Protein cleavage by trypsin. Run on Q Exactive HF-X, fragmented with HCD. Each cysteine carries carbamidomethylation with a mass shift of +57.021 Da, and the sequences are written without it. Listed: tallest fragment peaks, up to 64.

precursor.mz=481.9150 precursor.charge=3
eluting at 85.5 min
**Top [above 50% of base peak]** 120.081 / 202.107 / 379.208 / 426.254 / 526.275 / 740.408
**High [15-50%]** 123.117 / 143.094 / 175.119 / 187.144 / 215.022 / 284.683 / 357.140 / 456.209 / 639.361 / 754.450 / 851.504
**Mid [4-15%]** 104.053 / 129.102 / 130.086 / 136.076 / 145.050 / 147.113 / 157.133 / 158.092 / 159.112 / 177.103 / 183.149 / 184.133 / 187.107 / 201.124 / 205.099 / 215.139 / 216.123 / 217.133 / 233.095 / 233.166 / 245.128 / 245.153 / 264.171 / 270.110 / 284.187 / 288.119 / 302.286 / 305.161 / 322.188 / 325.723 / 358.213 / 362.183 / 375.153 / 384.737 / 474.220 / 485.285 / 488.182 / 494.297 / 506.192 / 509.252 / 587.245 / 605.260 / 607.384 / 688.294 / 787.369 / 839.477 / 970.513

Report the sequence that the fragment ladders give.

Given a precursor m/z of 481.9150 and a charge of 3+, the neutral mass equals 1442.723 Da.

Reading the y ions from the C-terminus, with water plus a proton (19.018) as the start:
y1 175.119: +156.101 = R
y2 322.188: +147.069 = F
y3 379.208: +57.020 = G
y4 526.275: +147.067 = F
y5 639.361: +113.086 = L/I
y6 740.408: +101.047 = T
y7 839.477: +99.069 = V
y8 970.513: +131.036 = M
MH+ exceeds the last y ion by 473.22, corresponding to unidentified residues

b ions in order from the N-terminus, measured from a proton (1.007):
b2 187.107: +186.100 = perhaps S + V (order unknown)
b 474.220: +287.113 = perhaps T + W (order unknown)
b 605.260: +131.040 = M

Partial sequence: <186.100><287.113>MVTLFGFR. Mass does not tell L from I, so L stands for either.

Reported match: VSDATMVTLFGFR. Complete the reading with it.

VS weighs 186.100, for the gap of 186.100.
DAT weighs 287.112, for the gap of 287.113.
Its calculated mass is 1442.723 Da, and the precursor gives 1442.723.

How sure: almost certain, 99%
Peak assignments:
175.119  y1
322.188  y2
379.208  y3
526.275  y4
639.361  y5
740.408  y6
839.477  y7
970.513  y8
187.107  b2
474.220  b5
605.260  b6
158.092  y1-NH3
305.161  y2-NH3
362.183  y3-NH3
509.252  y4-NH3
456.209  b5-H2O
587.245  b6-H2O
787.369  b8-H2O
159.112  a2
177.103  internal FG-CO
187.144  internal TL-CO
201.124  internal VT
205.099  internal FG
215.139  internal TL
233.095  internal TM
270.110  internal DAT-H2O
288.119  internal DAT
375.153  internal SDAT
104.053  immonium M
120.081  immonium F
Probably mixed in: IPFLFTVK [z=2] - y1 147.113, b3 358.213, y4 494.297, y5 607.384, y6 754.450, y7 851.504